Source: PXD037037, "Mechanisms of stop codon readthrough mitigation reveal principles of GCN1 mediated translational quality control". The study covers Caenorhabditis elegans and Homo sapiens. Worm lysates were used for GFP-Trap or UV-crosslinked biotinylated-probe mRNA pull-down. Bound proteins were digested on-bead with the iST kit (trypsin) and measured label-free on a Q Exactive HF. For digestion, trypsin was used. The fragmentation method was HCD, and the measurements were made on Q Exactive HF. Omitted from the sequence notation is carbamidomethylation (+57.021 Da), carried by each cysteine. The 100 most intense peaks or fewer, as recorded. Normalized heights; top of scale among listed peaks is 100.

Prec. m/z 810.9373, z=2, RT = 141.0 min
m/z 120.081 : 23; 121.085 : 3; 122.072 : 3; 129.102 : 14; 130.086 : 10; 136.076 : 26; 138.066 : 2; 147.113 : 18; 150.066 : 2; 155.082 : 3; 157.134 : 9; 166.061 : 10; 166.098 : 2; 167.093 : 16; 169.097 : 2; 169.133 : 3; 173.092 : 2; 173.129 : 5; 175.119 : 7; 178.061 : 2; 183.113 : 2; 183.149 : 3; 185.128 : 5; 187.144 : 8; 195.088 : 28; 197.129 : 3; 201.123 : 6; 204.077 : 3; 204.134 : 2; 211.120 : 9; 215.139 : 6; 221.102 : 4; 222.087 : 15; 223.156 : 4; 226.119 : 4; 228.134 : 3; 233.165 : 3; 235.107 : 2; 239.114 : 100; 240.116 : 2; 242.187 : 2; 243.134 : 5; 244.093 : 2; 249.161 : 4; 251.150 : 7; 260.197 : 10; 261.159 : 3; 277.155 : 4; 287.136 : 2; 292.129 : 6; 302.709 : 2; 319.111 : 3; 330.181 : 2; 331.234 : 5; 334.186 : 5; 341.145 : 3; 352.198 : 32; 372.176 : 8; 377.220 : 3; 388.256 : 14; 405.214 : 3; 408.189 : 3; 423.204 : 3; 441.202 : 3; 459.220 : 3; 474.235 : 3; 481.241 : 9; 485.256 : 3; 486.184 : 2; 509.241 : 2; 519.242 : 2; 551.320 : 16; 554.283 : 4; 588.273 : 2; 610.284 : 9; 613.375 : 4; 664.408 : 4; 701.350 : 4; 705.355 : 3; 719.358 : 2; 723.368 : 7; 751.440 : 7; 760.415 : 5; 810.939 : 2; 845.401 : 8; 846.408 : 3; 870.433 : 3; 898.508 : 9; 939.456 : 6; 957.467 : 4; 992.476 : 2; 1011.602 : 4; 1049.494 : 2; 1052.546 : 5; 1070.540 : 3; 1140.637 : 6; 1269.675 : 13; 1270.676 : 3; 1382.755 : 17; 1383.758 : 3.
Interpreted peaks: 147.113 -> y1 +K | 260.197 -> y2 +I | 331.234 -> y3 +A | 388.256 -> y4 +G | 551.320 -> y5 +Y | 664.408 -> y6 +I | 751.440 -> y7 +S | 898.508 -> y8 +F | 1140.637 -> y10 +EI | 1269.675 -> y11 +E | 1382.755 -> y12 +L | 760.415 -> y13²⁺ +H | 239.114 -> b2 +TH | 352.198 -> b3 +L | 481.241 -> b4 +E | 610.284 -> b5 +E | 723.368 -> b6 +I | 870.433 -> b7 +F | 957.467 -> b8 +S | 129.102 -> y1-H2O | 130.086 -> y1-NH3 | 242.187 -> y2-H2O | 221.102 -> b2-H2O | 334.186 -> b3-H2O | 705.355 -> b6-H2O | 939.456 -> b8-H2O | 1052.546 -> b9-H2O | 211.120 -> a2 | 810.939 -> prec²⁺ | 157.134 -> int AI-CO | 173.129 -> int SI-CO | 183.113 -> int SI-H2O | 185.128 -> int AI | 201.123 -> int SI | 215.139 -> int LE-CO | 223.156 -> int HL-CO | 233.165 -> int IF-CO | 235.107 -> int FS | 243.134 -> int LE | 249.161 -> int IY-CO | 251.150 -> int HL | 261.159 -> int IF | 277.155 -> int IY | 292.129 -> int YGA | 372.176 -> int LEE | 405.214 -> int IYGA | 519.242 -> int EEIF | 120.081 -> F immonium | 136.076 -> Y immonium | 121.085 -> F immonium 13C | 240.116 -> b2 13C | 1270.676 -> y11 13C | 1383.758 -> y12 13C
Candidate: THLEEIFSIYGAIK 0.99
Mods: none; Theoretical neutral mass: 1619.8559 Da; Error: +2.6 ppm; Bonds covered: 13 of 13; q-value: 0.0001; From protein: RRM domain-containing protein (rnp-5, Q21155); Residues: 147-160; Species: Caenorhabditis elegans; Measured neutral mass: 1619.860 Da